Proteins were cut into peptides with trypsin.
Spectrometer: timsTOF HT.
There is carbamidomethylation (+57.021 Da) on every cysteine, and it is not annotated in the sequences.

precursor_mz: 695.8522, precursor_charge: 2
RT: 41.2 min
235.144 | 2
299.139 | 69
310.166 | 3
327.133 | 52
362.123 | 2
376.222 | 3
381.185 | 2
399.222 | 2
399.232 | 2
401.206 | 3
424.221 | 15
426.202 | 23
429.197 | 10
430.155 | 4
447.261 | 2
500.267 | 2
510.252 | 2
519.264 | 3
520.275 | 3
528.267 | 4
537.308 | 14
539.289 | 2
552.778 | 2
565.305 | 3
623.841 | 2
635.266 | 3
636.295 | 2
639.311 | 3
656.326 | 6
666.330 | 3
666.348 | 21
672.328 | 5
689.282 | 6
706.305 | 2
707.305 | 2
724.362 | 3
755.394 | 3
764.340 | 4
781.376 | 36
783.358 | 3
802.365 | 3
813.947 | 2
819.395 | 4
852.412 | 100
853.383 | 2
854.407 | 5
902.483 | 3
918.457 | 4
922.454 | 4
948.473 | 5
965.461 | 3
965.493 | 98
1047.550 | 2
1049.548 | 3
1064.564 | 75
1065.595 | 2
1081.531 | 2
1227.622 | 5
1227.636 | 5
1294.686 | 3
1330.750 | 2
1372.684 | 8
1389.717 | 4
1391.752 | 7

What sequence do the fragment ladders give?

The precursor ion at m/z 695.8522 carries charge 2+, so its neutral mass is 1389.690 Da.

y ions read from the C-terminal end; the starting point is water plus a proton (19.018):
y? 424.221: +405.203 = a gap, not read here
y? 537.308: +113.087 = L/I
y? 666.348: +129.040 = E
y? 781.376: +115.028 = D
y? 852.412: +71.036 = A
y? 965.493: +113.081 = L/I
y? 1064.564: +99.071 = V
y? 1227.622: +163.058 = Y
Intact peptide (MH+) less the final y ion: 163.08 = Y

Take a proton (1.007) as the start and read the b series from the N-terminus:
b2 327.133: +326.126 = perhaps Y + Y
b3 426.202: +99.069 = V
b4 539.289: +113.087 = L/I
b? 854.407: +315.118 = possibly E + W
b? 1081.531: +227.124 = possibly A + R, or L/I + N, or Q + V
The whole peptide (MH+ - H2O) lies 291.16 above the last b ion, matching possibly K + Y

The complement of y 424.221 lies 114.05 from b 1081.531: N

Partial sequence: YYVLADELN[gap 291.16]. L = Leu or Ile.

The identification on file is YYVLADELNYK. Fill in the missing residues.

The gap of 291.16 is YK, calculated 291.158.
The peptide's calculated mass is 1389.682 Da.

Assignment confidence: 0.99
Matched peaks: {"299.139": "a2", "327.133": "b2", "376.222": "internal YVL", "399.222": "internal VLAD", "424.221": "y3", "426.202": "b3", "429.197": "internal LADE", "447.261": "internal YVLA", "520.275": "y4-NH3", "537.308": "y4", "539.289": "b4", "666.348": "y5", "764.340": "y6-NH3", "781.376": "y6", "852.412": "y7", "854.407": "b7", "948.473": "y8-NH3", "965.493": "y8", "1047.550": "y9-NH3", "1064.564": "y9", "1081.531": "b9", "1227.622": "y10"}